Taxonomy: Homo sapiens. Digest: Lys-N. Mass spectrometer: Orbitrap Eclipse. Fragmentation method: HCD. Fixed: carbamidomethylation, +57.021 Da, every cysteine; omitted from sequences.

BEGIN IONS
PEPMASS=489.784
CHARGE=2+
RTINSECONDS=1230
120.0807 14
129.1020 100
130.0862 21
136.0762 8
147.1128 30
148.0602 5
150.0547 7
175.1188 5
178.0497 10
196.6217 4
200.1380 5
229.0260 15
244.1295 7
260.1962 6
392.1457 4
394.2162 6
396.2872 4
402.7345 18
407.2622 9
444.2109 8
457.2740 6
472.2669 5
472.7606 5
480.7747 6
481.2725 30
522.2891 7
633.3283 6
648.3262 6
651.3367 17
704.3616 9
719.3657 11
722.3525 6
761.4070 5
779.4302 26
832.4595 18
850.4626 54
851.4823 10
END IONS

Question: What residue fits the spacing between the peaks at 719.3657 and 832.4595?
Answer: That is a gap of 113.0938, so it matches leucine or isoleucine (L/I) (residue mass 113.0841).

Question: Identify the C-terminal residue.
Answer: Lysine, K.

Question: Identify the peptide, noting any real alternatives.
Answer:
1. KAKEDFLK: secure, 99%

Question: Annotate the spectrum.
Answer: 120.0807 immonium F; 129.1020 y1-H2O+; 130.0862 y1-NH3+; 147.1128 y1+; 200.1380 b2+; 260.1962 y2+; 392.1457 int EDF; 407.2622 y3+; 457.2740 b4+; 480.7747 prec-H2O++; 481.2725 prec-NH3++; 522.2891 y4+; 633.3283 y5-H2O+; 651.3367 y5+; 719.3657 b6+; 761.4070 y6-H2O+; 779.4302 y6+; 832.4595 b7+; 850.4626 y7+

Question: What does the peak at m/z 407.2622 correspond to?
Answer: Peak at m/z 407.2622, assigned y3+: the last 3 residues (FLK), charge 1+.

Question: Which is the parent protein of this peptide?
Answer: cAMP-dependent protein kinase catalytic subunit alpha (PRKACA, P17612), residues 22 to 29; number of other genes with the same peptide: 1.